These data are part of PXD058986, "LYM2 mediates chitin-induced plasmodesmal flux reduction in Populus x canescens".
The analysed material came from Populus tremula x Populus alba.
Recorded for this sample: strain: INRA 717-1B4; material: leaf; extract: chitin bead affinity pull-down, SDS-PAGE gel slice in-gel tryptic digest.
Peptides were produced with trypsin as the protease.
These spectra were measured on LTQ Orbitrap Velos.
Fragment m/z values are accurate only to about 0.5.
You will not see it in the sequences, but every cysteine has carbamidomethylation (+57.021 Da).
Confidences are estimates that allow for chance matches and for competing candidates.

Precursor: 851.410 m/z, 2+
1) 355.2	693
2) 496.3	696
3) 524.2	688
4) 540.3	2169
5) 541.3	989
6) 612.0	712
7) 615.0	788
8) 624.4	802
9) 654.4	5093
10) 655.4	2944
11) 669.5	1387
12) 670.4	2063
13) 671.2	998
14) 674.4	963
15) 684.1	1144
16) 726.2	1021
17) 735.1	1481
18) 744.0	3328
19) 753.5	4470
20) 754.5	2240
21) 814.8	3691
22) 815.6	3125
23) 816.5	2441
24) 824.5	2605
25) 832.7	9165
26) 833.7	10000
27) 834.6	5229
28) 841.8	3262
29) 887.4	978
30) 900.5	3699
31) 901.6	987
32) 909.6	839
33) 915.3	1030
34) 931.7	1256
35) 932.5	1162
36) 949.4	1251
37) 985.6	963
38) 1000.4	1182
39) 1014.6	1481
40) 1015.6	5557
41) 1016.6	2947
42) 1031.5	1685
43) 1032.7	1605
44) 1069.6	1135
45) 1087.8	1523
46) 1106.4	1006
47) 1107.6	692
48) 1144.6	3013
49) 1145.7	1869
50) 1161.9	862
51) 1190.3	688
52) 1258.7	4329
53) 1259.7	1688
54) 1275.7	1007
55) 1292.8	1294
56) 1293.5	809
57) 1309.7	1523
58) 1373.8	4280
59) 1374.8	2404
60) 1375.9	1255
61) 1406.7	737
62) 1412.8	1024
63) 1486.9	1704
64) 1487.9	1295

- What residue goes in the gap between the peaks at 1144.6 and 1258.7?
  gap=114.1; residue=asparagine (N); residue mass=114.0

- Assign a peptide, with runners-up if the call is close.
  TNLDNEDFVNFFVK - 99%

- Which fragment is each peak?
  y4 or b5-H2O = 540.3, y5 = 654.4, b6-H2O = 669.5, b6-NH3 = 670.4, b6-NH3 isotope = 671.2, y12++ = 744.0, y6 = 753.5, y6 isotope = 754.5, y7 = 900.5, y7 isotope = 901.6, b8 = 949.4, y8 = 1015.6, y8 isotope = 1016.6, b9-NH3 = 1031.5, y9 = 1144.6, y9 isotope = 1145.7, y10 = 1258.7, y10 isotope = 1259.7, b11 = 1309.7, y11 = 1373.8, y11 isotope = 1374.8, y12 = 1486.9, y12 isotope = 1487.9